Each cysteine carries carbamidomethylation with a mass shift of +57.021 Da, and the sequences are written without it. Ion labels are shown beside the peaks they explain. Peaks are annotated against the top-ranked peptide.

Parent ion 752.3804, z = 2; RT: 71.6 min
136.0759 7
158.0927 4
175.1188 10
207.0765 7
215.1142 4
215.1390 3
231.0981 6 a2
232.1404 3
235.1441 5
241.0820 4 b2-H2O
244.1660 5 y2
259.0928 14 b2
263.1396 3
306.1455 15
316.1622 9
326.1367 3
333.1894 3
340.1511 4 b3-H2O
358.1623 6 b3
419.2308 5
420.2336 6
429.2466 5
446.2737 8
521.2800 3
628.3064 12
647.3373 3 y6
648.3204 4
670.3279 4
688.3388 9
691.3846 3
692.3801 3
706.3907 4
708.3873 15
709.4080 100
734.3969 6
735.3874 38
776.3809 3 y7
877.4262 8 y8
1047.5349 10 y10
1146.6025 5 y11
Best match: EEVVGLTETSSQPK
Reliability: confident, 99%
Share of listed intensity explained: 18% | Bond coverage: 7 of 13 | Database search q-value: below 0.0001 | From protein: B-lymphocyte antigen CD20 (MS4A1, P11836) | Taxon: Homo sapiens | Order not shown by the fragments: G5-L6, T9-Q12, P13-K14

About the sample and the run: In terms of species, the sample is from Homo sapiens. Sample conditions: strain: OSU-CLL; material: cells; treatment: alkyne-tagged analog 19; time: 2 h; extract: click-chemistry biotin azide streptavidin pull-down, tryptic digest. Digestion protease: trypsin. Acquisition: HCD on Orbitrap Fusion Lumos.